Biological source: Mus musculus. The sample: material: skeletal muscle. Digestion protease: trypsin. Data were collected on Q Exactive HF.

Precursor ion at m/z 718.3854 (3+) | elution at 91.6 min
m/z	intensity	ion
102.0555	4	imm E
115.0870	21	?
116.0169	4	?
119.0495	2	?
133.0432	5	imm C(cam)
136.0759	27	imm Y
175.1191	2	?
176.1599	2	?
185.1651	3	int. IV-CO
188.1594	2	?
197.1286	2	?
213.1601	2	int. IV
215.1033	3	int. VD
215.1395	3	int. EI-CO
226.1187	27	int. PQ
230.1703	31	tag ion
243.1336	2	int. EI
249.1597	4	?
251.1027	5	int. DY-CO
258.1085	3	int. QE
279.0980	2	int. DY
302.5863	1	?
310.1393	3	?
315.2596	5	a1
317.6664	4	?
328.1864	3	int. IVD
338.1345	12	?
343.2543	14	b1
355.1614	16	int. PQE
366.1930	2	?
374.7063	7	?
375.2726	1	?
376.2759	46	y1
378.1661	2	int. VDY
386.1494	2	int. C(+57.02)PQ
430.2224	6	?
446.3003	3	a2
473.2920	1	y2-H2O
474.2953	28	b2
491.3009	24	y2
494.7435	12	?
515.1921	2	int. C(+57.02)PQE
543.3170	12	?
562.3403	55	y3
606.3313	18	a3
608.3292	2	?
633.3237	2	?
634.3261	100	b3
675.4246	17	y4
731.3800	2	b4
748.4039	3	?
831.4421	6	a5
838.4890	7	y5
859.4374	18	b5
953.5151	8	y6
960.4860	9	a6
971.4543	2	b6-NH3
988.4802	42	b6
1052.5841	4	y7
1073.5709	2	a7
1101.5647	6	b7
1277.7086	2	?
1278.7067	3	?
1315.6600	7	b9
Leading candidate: (+229.16)-LMC(+57.02)PQEIVDYIADK(+229.16) [confident]
Elemental formula: C90[13C]8H159N19[15N]2O28S2; Monoisotopic mass: 2152.1314 Da; Precursor mass error: +1.4 ppm; Bond coverage: 13 of 13; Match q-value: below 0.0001; Protein match: Acyl carrier protein, mitochondrial (Ndufab1, Q9CR21); Neutral mass: 2152.134 Da